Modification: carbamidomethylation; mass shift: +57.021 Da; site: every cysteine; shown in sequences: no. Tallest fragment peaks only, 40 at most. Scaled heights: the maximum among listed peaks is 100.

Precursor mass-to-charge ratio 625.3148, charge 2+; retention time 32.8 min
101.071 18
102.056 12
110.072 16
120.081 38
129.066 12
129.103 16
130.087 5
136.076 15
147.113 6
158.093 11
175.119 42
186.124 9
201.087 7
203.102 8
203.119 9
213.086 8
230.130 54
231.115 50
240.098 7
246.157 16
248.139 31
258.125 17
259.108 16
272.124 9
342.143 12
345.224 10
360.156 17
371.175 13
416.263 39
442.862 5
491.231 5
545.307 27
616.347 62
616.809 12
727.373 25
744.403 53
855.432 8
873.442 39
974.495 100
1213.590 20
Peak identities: 101.071 a1, 102.056 immonium E, 120.081 immonium F, 158.093 y1-NH3, 175.119 y1, 201.087 internal AE, 246.157 y2, 248.139 a2, 258.125 b2-H2O, 259.108 b2-NH3, 272.124 internal AEA, 345.224 y3, 360.156 b3-NH3, 416.263 y4, 545.307 y5, 616.347 y6, 727.373 y7-NH3, 744.403 y7, 855.432 y8-H2O, 873.442 y8, 974.495 y9
Peptide candidates:
#1 QFTEQAEAVAR [near certain]
Mods: none | Precursor mass error: +4.1 ppm | Bonds covered: 9 of 10 | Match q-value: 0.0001 | Measured neutral mass: 1248.615 Da | Order taken from the database: Q1-F2

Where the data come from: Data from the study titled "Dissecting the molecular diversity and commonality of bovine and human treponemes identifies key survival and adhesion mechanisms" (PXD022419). Sample details: organism: Treponema sp. T19; material: cell pellet. The protein sample was treated with trypsin for digestion. Measured on Q Exactive.